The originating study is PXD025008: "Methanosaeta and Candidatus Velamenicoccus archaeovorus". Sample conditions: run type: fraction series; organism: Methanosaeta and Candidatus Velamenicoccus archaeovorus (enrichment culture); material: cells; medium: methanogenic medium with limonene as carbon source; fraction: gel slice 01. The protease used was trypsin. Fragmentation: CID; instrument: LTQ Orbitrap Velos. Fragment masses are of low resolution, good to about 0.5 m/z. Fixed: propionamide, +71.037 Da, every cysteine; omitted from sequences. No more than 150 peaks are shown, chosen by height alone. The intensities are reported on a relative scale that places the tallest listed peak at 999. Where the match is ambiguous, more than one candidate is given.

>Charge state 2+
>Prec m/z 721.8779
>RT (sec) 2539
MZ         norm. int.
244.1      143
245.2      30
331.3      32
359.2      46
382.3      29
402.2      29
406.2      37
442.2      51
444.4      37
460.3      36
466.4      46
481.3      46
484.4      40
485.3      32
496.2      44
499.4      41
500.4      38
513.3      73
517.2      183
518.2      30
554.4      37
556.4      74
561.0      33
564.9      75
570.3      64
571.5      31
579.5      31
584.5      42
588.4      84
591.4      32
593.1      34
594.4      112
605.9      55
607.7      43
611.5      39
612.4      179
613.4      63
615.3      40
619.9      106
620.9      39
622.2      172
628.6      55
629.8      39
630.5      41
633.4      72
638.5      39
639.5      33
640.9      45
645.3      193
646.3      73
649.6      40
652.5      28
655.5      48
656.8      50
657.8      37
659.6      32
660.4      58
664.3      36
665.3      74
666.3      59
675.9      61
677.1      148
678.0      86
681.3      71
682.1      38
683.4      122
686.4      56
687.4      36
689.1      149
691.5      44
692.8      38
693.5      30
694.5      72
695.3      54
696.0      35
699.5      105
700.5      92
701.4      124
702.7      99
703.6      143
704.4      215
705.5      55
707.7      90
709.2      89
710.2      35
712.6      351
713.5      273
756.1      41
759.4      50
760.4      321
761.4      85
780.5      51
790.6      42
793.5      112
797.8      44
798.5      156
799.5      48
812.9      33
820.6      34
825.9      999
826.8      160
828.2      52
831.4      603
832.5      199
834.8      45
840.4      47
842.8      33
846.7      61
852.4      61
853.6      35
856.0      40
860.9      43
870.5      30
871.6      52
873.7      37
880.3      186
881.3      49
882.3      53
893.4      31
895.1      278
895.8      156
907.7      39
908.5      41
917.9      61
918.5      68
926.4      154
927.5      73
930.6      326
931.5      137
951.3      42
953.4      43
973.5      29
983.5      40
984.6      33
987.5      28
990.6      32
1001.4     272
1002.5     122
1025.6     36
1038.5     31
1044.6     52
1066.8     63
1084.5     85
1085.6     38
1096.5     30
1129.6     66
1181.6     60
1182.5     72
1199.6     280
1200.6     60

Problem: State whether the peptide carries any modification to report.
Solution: The answer is no.

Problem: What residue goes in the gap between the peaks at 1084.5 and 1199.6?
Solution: The gap comes to 115.1. The residue that fits is aspartate (D), residue mass 115.0.

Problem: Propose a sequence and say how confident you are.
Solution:
1. LSLQAVADGAGTDPK (0.99)

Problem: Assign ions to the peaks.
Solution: y2 = 244.1; y3 = 359.2; y4 = 460.3; b5 = 513.3; y5 = 517.2; y5 iso1 = 518.2; y6-H2O = 570.3; y6-H2O iso1 = 571.5; y6 = 588.4; b6-H2O = 594.4; b6 = 612.4; b6 iso1 = 613.4; y7 = 645.3; y7 iso1 = 646.3; b7 = 683.4; parent-H2O 2+ = 712.6; y8 = 760.4; y8 iso1 = 761.4; b8 = 798.5; b8 iso1 = 799.5; y9 = 831.4; y9 iso1 = 832.5; b10-H2O = 908.5; b10 = 926.4; b10 iso1 = 927.5; y10 = 930.6; y10 iso1 = 931.5; y11 = 1001.4; y11 iso1 = 1002.5; b12 = 1084.5; b12 iso1 = 1085.6; y12 = 1129.6; b13-H2O = 1181.6; b13 = 1199.6; b13 iso1 = 1200.6